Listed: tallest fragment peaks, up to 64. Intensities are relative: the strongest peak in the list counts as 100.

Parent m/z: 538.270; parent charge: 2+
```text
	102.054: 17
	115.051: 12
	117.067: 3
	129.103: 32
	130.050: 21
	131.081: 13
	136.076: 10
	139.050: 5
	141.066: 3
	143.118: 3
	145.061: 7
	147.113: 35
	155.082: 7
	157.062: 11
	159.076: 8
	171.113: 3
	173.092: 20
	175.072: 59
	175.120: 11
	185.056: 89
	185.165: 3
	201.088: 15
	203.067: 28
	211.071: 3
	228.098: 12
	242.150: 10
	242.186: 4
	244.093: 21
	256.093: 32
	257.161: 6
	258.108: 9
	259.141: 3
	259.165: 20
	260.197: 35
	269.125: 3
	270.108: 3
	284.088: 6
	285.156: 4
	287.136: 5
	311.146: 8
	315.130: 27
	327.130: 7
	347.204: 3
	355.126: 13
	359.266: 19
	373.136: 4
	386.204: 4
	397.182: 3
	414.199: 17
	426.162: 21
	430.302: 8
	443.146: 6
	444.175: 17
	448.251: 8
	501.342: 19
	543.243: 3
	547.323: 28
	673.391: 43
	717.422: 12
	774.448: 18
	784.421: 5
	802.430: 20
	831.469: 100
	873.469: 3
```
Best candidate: DSAEGDAAVLK
Conf.: confident, 99%
Formula: C44H74N12O19
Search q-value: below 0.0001
Precursor neutral mass: 1074.525 Da
Residues whose order the peaks leave open: D1-S2, G5-D6
Ion assignments: 185.056: b2-H2O, 175.072: a2, 673.391: y7, 147.113: y1, 260.197: y2, 129.103: y1-H2O, 256.093: b3-H2O, 203.067: b2, 315.130: internal GDAA, 244.093: internal GDA, 802.430: y8, 359.266: y3, 501.342: y5, 102.054: E immonium, 242.150: internal AAV, 258.108: internal AEG, 430.302: y4, 784.421: y8-H2O, 373.136: internal AEGD, 242.186: y2-H2O, 873.469: y9
Probably co-isolated: SGVGGGIVTATR (2+), giving 145.061: b2, 175.120: y1, 347.204: y3, 448.251: y4, 547.323: y5, 717.422: y7, 774.448: y8, 831.469: y9

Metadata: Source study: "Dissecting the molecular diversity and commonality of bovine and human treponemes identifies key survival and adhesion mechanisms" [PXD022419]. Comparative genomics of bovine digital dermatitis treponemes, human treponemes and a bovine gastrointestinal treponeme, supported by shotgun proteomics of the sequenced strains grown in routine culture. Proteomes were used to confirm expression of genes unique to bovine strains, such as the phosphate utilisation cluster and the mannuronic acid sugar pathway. The sample: material: cell pellet. The digest was prepared with trypsin. The measurements were made on Q Exactive.